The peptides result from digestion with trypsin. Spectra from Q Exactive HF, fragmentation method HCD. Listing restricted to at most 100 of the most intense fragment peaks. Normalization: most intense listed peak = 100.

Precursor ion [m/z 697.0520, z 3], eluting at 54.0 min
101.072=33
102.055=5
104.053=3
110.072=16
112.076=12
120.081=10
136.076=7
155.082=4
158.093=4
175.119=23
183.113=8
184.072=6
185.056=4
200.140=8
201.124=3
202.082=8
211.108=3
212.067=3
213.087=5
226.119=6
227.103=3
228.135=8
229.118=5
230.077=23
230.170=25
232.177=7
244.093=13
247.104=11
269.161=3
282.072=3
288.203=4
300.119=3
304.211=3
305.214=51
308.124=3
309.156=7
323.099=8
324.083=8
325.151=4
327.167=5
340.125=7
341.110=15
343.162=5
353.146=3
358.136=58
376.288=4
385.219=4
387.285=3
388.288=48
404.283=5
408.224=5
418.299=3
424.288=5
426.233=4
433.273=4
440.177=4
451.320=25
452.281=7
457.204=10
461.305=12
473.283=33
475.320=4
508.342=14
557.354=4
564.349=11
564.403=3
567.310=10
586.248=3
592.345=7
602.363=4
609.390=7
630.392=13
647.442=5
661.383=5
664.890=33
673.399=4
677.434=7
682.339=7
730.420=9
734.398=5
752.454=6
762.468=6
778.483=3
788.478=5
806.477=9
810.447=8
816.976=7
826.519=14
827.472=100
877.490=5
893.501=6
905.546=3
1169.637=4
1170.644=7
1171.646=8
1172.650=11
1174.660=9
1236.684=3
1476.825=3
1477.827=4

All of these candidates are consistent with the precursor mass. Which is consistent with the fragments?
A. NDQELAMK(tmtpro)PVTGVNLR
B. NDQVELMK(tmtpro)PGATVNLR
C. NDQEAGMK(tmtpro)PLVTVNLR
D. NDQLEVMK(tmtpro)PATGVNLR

Chosen: B (NDQVELMK(tmtpro)PGATVNLR). b and y ions with a match: 4 for A, 13 for B, 5 for C and 7 for D.

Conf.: very strong, 99%
Labelled peaks: y(1) +R 175.119; y(2) +L 288.203; y(5) +TVN 602.363; y(6) +A 673.399; y(7) +G 730.420; y(8) +P 827.472; y(9)++ +K(tmtpro) 630.392; y(11)++ +LM 752.454; y(12)++ +E 816.976; b(2) +ND 230.077; b(3) +Q 358.136; b(4) +V 457.204; b(5) +E 586.248; y(1)-NH3 158.093; y(3)-NH3 385.219; y(8)-NH3 810.447; b(2)-H2O 212.067; b(3)-H2O 340.125; b(3)-NH3 341.110; b(4)-NH3 440.177; a(2) 202.082; int(PGA) 226.119; int(PGAT) 327.167; int(DQV) 343.162; int(PGATV) 426.233; int(LMK(tmtpro)) 677.434; int(ELMK(tmtpro)) 806.477; immonium Q 101.072; immonium E 102.055; immonium M 104.053; cleaved tag 305.214